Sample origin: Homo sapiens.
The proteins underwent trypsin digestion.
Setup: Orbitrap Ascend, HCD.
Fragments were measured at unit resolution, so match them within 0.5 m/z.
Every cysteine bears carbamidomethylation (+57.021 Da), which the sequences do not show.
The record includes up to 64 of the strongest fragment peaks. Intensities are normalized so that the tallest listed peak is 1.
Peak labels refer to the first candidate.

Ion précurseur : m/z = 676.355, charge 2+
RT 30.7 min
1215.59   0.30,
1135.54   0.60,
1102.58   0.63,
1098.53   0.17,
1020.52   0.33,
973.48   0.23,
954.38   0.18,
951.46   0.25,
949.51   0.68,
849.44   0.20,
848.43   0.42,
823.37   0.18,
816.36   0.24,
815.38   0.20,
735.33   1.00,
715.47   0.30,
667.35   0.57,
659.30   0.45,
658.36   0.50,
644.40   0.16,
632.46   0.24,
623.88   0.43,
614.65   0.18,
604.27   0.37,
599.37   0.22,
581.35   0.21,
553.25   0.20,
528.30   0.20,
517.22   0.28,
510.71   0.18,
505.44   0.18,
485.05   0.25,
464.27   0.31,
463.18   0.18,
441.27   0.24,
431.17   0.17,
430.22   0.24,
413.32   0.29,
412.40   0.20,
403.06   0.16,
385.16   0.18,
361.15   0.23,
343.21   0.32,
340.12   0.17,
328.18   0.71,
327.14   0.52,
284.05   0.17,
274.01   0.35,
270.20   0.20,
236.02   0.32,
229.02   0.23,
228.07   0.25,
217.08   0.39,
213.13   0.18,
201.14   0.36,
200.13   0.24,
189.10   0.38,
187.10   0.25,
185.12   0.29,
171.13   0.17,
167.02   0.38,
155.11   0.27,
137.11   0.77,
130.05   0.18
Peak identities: 137.11 -> y1-H2O, 155.11 -> y1, 361.15 -> b3-H2O, 412.40 -> b7(2+), 599.37 -> b10(2+) or y10-H2O(2+), 658.36 -> y5, 667.35 -> prec-H2O(2+), 715.47 -> y6, 823.37 -> b7, 951.46 -> b8, 973.48 -> y8, 1098.53 -> b9, 1102.58 -> y9, 1215.59 -> y10
Proposed sequence: K[Label:13C(6)15N(2)]LEEEGEQFVK[Label:13C(6)15N(2)]
Confidence: 99%
Modified residues: a heavy SILAC label on K1 and a heavy SILAC label on K11
Molecular formula: C47[13C]12H94N10[15N]4O21
Explained intensity: 24%
Cleavages seen: 9 of 10
Taxon: Homo sapiens
Observed mass: 1350.695 Da